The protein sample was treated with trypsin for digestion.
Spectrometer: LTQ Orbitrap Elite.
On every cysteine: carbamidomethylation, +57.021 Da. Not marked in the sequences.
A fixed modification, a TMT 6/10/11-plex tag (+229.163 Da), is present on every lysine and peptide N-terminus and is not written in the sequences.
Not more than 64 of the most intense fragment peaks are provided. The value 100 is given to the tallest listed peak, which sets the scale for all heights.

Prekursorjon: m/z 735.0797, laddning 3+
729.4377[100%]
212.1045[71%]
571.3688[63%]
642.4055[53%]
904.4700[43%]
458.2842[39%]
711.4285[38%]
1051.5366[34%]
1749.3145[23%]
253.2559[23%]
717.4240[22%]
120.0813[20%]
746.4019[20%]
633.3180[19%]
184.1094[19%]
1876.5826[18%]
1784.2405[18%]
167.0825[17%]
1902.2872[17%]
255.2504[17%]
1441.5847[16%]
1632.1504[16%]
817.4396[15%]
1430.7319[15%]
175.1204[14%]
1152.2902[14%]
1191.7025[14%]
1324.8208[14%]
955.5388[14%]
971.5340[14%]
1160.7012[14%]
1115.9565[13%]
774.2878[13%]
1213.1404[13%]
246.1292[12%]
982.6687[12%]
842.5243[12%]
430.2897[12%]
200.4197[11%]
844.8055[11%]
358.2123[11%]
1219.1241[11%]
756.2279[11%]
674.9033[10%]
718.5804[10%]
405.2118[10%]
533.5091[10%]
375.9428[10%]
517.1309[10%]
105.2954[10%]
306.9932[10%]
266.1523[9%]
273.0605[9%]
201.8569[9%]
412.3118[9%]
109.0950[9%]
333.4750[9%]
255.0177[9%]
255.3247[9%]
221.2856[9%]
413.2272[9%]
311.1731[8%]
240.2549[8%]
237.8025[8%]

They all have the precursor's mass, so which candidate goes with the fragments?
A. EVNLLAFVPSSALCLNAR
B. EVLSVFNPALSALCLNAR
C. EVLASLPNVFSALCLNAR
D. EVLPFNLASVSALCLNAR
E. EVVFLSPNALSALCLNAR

Best fit: C

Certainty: 0.99
What each peak is:
  175.1204 y1
  633.3180 y5
  746.4019 y6
  817.4396 y7
  904.4700 y8
  1051.5366 y9
  458.2842 b2
  571.3688 b3
  642.4055 b4
  729.4377 b5
  842.5243 b6
  711.4285 b5-H2O
  430.2897 a2
  184.1094 PN-CO internal
  212.1045 PN internal
  311.1731 PNV internal
  120.0813 Imm-F